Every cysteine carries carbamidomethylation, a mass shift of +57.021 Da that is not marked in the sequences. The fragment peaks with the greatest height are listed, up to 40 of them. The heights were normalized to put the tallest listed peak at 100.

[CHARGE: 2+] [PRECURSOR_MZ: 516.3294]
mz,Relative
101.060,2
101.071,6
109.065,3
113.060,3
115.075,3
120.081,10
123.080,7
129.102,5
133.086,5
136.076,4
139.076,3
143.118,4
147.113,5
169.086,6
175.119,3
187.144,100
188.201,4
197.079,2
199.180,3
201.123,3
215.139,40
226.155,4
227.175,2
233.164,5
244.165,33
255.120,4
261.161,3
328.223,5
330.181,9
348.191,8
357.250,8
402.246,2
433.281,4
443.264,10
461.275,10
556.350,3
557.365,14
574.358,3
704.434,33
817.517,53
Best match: TLLFSILPK
Conf.: almost certain
Elemental formula: C51H86N10O12; Share of listed intensity explained: 81%; Precursor neutral mass: 1030.644 Da; Residues whose order the peaks leave open: T1-L2, S5-I6
Annotated peaks:
m/z 147.113: y1
m/z 244.165: y2
m/z 357.250: y3
m/z 557.365: y5
m/z 704.434: y6
m/z 817.517: y7
m/z 215.139: b2
m/z 328.223: b3
m/z 129.102: y1-H2O
m/z 226.155: y2-H2O
m/z 187.144: a2
m/z 199.180: internal LL-CO
m/z 201.123: internal SI
m/z 227.175: internal LL
m/z 233.164: internal LF-CO
m/z 261.161: internal LF
m/z 330.181: internal LFS-H2O
m/z 348.191: internal LFS
m/z 461.275: internal LLFS
m/z 120.081: immonium F

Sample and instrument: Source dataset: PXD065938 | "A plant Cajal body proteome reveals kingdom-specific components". The analysed material came from Nicotiana benthamiana. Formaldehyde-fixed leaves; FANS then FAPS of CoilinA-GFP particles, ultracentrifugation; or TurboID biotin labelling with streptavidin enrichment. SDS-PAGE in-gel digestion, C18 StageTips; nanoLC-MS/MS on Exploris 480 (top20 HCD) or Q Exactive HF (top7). Experimental condition: material: leaf nuclear fractions and isolated Cajal bodies; extract: fluorescence-activated sorted nuclei and particles, crosslink reversed; method: label-free, Orbitrap Exploris 480, top20 HCD; pooled peak list. For digestion, trypsin was used. Fragments with a clear isotope pattern were recalculated as singly charged ions.